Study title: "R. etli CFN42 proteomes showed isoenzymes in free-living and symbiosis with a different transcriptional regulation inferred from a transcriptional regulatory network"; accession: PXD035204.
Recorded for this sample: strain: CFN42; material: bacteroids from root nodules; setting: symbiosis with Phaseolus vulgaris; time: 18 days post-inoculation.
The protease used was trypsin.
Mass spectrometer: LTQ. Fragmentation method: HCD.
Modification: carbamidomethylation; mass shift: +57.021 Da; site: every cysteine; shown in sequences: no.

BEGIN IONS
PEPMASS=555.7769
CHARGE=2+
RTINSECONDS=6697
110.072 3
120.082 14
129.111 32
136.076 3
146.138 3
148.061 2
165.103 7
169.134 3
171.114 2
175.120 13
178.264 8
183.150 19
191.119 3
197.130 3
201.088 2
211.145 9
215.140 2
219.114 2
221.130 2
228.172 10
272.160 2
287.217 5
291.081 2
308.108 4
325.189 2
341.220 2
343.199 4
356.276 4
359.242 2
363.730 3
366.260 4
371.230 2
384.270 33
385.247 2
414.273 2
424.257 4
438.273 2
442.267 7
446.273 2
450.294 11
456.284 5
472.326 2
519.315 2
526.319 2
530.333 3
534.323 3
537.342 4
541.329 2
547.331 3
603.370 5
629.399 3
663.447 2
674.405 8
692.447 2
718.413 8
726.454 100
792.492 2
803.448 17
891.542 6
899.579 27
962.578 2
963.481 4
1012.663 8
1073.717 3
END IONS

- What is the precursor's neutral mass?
  In daltons, 1109.539, from (m/z − 1.00728) × 2.

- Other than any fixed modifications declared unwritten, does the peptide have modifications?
  No, nothing to report.

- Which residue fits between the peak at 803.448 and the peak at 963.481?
  It works out to 160.033, which fits cysteine (C) with carbamidomethylation (residue mass 160.031).

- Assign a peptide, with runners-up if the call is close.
  * FCEAMLAIR: 0.99

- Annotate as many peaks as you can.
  {"120.082": "imm. F", "175.120": "y1", "308.108": "b2", "359.242": "y3", "472.326": "y4", "603.370": "y5", "674.405": "y6", "803.448": "y7", "963.481": "y8"}

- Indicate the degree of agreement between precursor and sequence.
  Against the calculated m/z of 555.7754, the error is +2.8 ppm.

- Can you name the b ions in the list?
  b2.

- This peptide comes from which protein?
  Glycine dehydrogenase (decarboxylating) (gcvP, Q2K813), residues 862 to 870.